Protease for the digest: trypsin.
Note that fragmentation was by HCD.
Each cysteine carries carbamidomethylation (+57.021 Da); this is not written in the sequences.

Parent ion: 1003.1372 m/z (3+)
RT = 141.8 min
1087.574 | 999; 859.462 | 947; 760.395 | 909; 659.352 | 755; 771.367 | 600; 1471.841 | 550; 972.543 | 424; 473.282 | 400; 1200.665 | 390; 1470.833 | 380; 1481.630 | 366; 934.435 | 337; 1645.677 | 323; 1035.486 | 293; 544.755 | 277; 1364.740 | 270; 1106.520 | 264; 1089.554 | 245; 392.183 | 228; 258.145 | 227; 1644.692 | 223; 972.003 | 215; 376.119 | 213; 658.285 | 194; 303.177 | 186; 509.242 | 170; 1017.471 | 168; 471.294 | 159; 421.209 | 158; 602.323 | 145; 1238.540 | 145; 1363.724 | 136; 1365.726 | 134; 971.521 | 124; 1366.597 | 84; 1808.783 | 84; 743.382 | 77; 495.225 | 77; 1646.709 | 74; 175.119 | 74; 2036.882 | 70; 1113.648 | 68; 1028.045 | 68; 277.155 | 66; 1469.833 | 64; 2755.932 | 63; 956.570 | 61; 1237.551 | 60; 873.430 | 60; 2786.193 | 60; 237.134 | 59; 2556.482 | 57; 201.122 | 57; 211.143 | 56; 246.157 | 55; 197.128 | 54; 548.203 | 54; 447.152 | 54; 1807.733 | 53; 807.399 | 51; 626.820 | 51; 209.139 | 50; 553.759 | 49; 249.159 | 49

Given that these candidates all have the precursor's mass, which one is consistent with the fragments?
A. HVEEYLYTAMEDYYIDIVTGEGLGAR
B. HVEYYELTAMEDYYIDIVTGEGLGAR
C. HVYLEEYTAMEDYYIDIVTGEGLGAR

Result: A, HVEEYLYTAMEDYYIDIVTGEGLGAR.

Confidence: 99%
Peaks accounted for:
y1: 175.119
y2: 246.157
y3: 303.177
y5: 473.282
y6: 602.323
y7: 659.352
y8: 760.395
y9: 859.462
y10: 972.543
y11: 1087.574
y12: 1200.665
y13: 1363.724
b2: 237.134
b4: 495.225
b5: 658.285
b6: 771.367
b7: 934.435
b8: 1035.486
b9: 1106.520
b9++: 553.759
b10: 1237.551
b11: 1366.597
b12: 1481.630
b13: 1644.692
b14: 1807.733
y8-NH3: 743.382
b8-H2O: 1017.471
b8-H2O++: 509.242
b9-H2O++: 544.755
a2: 209.139
int VT: 201.122
int YL-CO: 249.159
int YL: 277.155
int MED: 376.119
int YID: 392.183
int AMED: 447.152
Probable second peptide in the scan: SGLYLPLFSAIGALEPQVK, 2+, precursor 1002.07. Ions: b3 258.145, b4 421.209, y4 471.294, y14 1469.833